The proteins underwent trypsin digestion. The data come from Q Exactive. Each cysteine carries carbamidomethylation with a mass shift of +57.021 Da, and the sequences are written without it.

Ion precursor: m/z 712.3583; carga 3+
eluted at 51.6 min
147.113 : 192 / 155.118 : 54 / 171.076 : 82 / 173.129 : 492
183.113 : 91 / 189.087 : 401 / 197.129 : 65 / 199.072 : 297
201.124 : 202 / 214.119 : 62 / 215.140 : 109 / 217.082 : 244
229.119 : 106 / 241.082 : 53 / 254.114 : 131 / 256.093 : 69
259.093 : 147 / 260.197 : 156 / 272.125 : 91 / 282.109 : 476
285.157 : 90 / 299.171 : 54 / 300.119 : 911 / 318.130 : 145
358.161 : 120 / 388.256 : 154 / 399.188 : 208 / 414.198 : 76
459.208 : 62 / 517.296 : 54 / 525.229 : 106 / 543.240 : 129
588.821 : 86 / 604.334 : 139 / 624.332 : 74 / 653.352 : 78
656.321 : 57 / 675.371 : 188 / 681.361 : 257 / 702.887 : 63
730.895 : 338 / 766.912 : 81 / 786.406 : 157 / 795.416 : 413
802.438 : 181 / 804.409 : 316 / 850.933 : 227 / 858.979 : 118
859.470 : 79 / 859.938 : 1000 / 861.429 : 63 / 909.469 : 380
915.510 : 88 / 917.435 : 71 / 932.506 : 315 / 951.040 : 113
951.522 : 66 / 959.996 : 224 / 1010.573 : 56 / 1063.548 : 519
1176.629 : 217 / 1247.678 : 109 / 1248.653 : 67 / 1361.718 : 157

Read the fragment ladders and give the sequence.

The neutral mass is 2134.053 Da for the 3+ precursor at m/z 712.3583.

We read the y series from the C-terminus, starting from water plus a proton (19.018):
y1 147.113: +128.095 = K
y2 260.197: +113.084 = L/I
y(n) 388.256: +128.059 = a gap (could be Q, or A + G, in either order)
y(n) 517.296: +129.040 = E
y(n) 604.334: +87.038 = S
y(n) 675.371: +71.037 = A
y(n) 804.409: +129.038 = E
y(n) 932.506: +128.097 = K
y(n) 1063.548: +131.042 = M
y(n) 1176.629: +113.081 = L/I
y(n) 1247.678: +71.049 = A
y(n) 1361.718: +114.040 = N
Subtract the last y ion from the whole peptide (MH+): 773.34 = a gap (residues unknown)

b ions read from the N-terminal end; the starting point is a proton (1.007):
b2 217.082: +216.075 = a gap (could be D + T, or E + S, in either order)
b3 318.130: +101.048 = T

The complement of y 1361.718 lies 456.22 from b 318.130: a gap (residues unknown)

From these steps alone: [gap 216.075]T[gap 456.22]NALMKEASE[gap 128.059]LK. L stands for leucine or isoleucine, which have the same mass.

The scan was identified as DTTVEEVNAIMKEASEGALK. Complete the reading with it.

DT weighs 216.075, for the gap of 216.075.
VEEV weighs 456.222, for the gap of 456.22.
GA weighs 128.059, for the gap of 128.059.
Whole peptide: calculated 2134.046 Da, measured 2134.053.

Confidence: near certain, 99%
Peak assignments:
- y1, 147.113
- internal TV-28, 173.129
- internal TV-18, 183.113
- a2, 189.087
- b2-18, 199.072
- internal TV, 201.124
- internal VN, 214.119
- b2, 217.082
- internal VE, 229.119
- internal EE-18, 241.082
- internal EE, 259.093
- y2, 260.197
- internal VNA, 285.157
- internal NAI, 299.171
- b3-18, 300.119
- b3, 318.130
- internal VEE, 358.161
- y4, 388.256
- b4-18, 399.188
- internal EVNA, 414.198
- internal TVEE, 459.208
- y5, 517.296
- y11^2, 588.821
- y6, 604.334
- y12^2, 624.332
- y7, 675.371
- y13^2, 681.361
- y14^2, 730.895
- y8-18, 786.406
- y15^2, 795.416
- y8, 804.409
- y16-18^2, 850.933
- y16^2, 859.938
- y17^2, 909.469
- y9, 932.506
- y18^2, 959.996
- y10, 1063.548
- y11, 1176.629
- y12, 1247.678
- y13, 1361.718